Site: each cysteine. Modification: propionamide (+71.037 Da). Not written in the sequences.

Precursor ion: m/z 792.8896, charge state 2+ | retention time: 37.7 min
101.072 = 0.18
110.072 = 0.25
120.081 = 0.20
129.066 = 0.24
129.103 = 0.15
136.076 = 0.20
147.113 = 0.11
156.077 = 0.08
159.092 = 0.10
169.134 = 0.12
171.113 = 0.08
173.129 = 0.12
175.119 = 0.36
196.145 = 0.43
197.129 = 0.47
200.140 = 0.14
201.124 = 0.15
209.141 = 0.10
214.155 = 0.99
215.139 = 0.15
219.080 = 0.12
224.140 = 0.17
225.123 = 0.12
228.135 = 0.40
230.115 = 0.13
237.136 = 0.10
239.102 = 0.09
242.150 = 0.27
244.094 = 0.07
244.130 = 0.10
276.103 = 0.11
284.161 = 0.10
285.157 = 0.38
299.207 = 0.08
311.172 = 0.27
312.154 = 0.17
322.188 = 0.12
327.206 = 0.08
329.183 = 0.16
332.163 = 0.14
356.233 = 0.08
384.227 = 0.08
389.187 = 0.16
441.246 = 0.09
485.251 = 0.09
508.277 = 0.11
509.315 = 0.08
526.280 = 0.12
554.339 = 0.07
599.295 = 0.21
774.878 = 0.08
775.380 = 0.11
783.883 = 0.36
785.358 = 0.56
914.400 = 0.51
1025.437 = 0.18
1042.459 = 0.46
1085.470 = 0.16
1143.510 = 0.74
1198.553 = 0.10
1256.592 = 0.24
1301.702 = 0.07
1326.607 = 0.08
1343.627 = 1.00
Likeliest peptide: QISLTQEGENYFR
Estimated confidence: 0.99
Intensity explained: 64%; Backbone bonds with an ion: 10 of 12; Observed mass: 1583.765 Da
Labelled peaks: [(1343.627, "y11"), (214.155, "a2"), (1143.510, "y9"), (785.358, "y6"), (914.400, "y7"), (197.129, "internal-LT-H2O"), (1042.459, "y8"), (175.119, "y1"), (783.883, "precursor-H2O^2+"), (311.172, "b3-H2O"), (242.150, "b2"), (1256.592, "y10"), (599.295, "y4"), (120.081, "immonium F"), (136.076, "immonium Y"), (101.072, "a1"), (1025.437, "y8-NH3"), (224.140, "b2-H2O"), (312.154, "b3-NH3"), (329.183, "b3"), (201.124, "internal-IS"), (215.139, "internal-LT"), (230.115, "internal-TQ"), (173.129, "internal-IS-CO"), (322.188, "y2"), (225.123, "b2-NH3"), (485.251, "y3"), (1326.607, "y11-NH3"), (244.094, "internal-EN")]

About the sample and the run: Protease for the digest: trypsin. Spectra were acquired on Q Exactive.